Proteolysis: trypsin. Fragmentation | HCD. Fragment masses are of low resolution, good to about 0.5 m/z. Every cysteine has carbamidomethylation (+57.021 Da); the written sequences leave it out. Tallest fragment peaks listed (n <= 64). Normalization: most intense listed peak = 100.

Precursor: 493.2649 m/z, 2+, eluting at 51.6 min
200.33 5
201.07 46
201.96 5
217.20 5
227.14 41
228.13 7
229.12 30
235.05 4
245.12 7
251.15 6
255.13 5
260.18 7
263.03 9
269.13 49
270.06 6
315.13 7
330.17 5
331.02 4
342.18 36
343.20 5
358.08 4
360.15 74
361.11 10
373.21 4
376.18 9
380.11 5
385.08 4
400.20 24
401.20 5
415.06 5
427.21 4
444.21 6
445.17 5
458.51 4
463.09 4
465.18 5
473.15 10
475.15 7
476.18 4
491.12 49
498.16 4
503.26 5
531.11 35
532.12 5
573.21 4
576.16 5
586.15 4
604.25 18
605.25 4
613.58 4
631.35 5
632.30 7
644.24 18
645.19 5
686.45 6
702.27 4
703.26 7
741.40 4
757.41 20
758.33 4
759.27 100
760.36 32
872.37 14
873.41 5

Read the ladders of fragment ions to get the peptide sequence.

The precursor is at m/z 493.2649, its charge is 2+, and its neutral mass is 984.515 Da.

y-ion ladder, read starting at the C-terminus, from H2O plus a proton (19.018):
y2 269.13: +250.11 = maybe H + L/I, or S + Y; order not shown
y3 400.20: +131.07 = M
y4 531.11: +130.91 = M
y5 644.24: +113.13 = L/I
y6 759.27: +115.03 = D
y7 872.37: +113.10 = L/I
Gap from the last y ion to MH+: 113.15 = L/I

b-ion series, N-terminus onward, starting at 1.007 (a proton):
b2 227.14: +226.13 = maybe E + P, or L/I + L/I; order not shown
b3 342.18: +115.04 = D

Result: LLDLMM[250.11 Da], incomplete where a mass is shown. Each L may be isoleucine.

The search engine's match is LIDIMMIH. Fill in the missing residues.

Gap 250.11 -> IH (250.143)
Peptide mass: 984.514 Da (calculated).

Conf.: very strong
Matched peaks:
- 269.13: y2
- 400.20: y3
- 531.11: y4
- 644.24: y5
- 759.27: y6
- 872.37: y7
- 227.14: b2
- 342.18: b3
- 251.15: y2-H2O
- 427.21: a4
- 401.20: y3+i
- 532.12: y4+i
- 645.19: y5+i
- 760.36: y6+i
- 873.41: y7+i